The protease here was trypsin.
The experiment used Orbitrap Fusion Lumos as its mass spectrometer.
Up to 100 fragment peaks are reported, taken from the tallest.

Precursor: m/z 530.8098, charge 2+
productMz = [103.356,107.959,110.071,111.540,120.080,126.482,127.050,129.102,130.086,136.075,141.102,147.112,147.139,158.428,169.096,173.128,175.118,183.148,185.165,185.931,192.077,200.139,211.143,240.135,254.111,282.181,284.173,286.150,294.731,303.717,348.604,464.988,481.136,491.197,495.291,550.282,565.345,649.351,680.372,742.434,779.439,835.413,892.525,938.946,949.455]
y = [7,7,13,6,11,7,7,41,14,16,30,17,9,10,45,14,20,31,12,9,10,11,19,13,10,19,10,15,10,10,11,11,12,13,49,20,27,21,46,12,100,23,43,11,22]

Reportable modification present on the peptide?
The answer is no.

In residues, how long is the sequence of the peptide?
It contains 9 residues.

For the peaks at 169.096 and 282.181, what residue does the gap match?
The interval measures 113.085 and matches leucine or isoleucine (L/I), residue mass 113.084.

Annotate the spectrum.
- y1 +K, 147.112
- y4 +YVR, 565.345
- y5 +D, 680.372
- y6 +V, 779.439
- y7 +I, 892.525
- y8²⁺ +P, 495.291
- b2 +AP, 169.096
- b3 +I, 282.181
- y1-H2O, 129.102
- y1-NH3, 130.086
- a2, 141.102
- internal PI-CO, 183.148
- internal PI, 211.143
- imm(Y), 136.075

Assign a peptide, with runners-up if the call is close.
APIVDYVRK - 99%

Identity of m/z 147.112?
Ion: y1. m/z: 147.112. Corresponds to the last residue (K), charge 1+.